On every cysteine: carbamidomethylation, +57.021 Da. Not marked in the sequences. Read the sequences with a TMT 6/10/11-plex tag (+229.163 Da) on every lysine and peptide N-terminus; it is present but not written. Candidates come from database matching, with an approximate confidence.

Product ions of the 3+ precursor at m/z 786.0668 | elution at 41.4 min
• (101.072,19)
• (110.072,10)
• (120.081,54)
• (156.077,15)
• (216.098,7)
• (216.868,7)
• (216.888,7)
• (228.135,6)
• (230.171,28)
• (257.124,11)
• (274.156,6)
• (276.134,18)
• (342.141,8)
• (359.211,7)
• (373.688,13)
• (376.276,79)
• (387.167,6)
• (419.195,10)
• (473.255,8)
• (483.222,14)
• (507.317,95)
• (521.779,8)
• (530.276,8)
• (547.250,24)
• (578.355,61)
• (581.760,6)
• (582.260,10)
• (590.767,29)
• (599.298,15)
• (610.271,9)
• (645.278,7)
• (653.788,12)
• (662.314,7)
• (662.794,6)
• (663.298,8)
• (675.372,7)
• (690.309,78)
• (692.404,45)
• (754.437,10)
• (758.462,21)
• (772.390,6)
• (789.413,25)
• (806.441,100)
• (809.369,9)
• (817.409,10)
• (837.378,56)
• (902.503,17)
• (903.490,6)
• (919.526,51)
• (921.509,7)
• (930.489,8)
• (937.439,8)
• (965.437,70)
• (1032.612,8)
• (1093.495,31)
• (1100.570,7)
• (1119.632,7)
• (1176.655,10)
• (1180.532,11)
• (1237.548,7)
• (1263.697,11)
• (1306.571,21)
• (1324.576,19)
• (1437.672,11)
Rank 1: ENGCFQQSGSLLNNAMK (99%)
PTMs: only the fixed ones
Formula: C93[13C]8H164N26[15N]2O32S2
Precursor mass error: +2.9 ppm
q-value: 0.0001
Order not shown by the fragments: none
Ion assignments: 101.072 immonium Q, 120.081 immonium F, 216.098 internal-QS, 228.135 internal-LN, 230.171 cleaved tag, 257.124 internal-QQ, 276.134 internal-FQ, 359.211 b_1+, 376.276 y_1+, 473.255 b_2+, 507.317 y_2+, 530.276 b_3+, 578.355 y_3+, 662.314 a_4+, 675.372 y_4-NH3+, 690.309 b_4+, 692.404 y_4+, 789.413 y_5-NH3+, 806.441 y_5+, 837.378 b_5+, 902.503 y_6-NH3+, 919.526 y_6+, 937.439 a_6+, 965.437 b_6+, 1032.612 y_7+, 1093.495 b_7+, 1119.632 y_8+, 1176.655 y_9+, 1180.532 b_8+, 1237.548 b_9+, 1263.697 y_10+, 1306.571 b_10-H2O+, 1324.576 b_10+, 1437.672 b_11+

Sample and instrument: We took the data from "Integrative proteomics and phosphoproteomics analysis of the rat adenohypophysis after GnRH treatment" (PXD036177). Organism(s): Rattus norvegicus. Recorded for this sample: material: adenohypophysis; multiplexed conditions: negative control and GnRH (gonadorelin) treated. Proteins were cut into peptides with trypsin. The spectra come from Q Exactive HF, and fragmentation was by HCD.